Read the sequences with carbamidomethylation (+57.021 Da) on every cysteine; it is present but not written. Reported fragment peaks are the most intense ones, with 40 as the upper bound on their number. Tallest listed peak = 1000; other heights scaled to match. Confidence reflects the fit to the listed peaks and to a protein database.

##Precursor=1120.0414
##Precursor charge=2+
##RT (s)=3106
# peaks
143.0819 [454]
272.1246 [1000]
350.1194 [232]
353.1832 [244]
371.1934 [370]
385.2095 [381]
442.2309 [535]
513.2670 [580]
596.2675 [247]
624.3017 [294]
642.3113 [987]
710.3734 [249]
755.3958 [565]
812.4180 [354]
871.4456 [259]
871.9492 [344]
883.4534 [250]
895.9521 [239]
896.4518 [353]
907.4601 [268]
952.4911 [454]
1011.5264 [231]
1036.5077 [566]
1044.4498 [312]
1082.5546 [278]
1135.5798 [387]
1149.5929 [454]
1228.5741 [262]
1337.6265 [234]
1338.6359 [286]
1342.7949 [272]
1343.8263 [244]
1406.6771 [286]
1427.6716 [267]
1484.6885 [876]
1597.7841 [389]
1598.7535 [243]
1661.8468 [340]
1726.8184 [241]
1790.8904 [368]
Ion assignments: {"350.12": "y3 +SDE", "1044.45": "y9", "1228.57": "y11 +AI", "1427.67": "y13 +AQ", "1484.69": "y14 +G", "1597.78": "y15 +L", "1726.82": "y16 +E", "143.08": "b2 +AA", "272.12": "b3 +E", "385.21": "b4 +L", "442.23": "b5 +G", "513.27": "b6 +A", "642.31": "b7 +E", "755.40": "b8 +L", "812.42": "b9 +G", "883.45": "b10 +A", "1082.55": "b12 +QA", "710.37": "b15²⁺ +ISH", "1661.85": "b17 +LE", "1790.89": "b18 +E", "895.95": "b18²⁺", "624.30": "b7-H2O", "371.19": "int(AELG)", "896.45": "b18²⁺ isotope"}
Top candidate: AAELGAELGAQAISHLEEVSDE
Assignment confidence: 99%
Mods: none; Monoisotopic mass: 2238.0652 Da; Precursor error: +1.4 ppm; Backbone bonds with an ion: 16 of 21; Observed mass: 2238.068 Da

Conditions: Species: Homo sapiens. Fragmentation technique: HCD.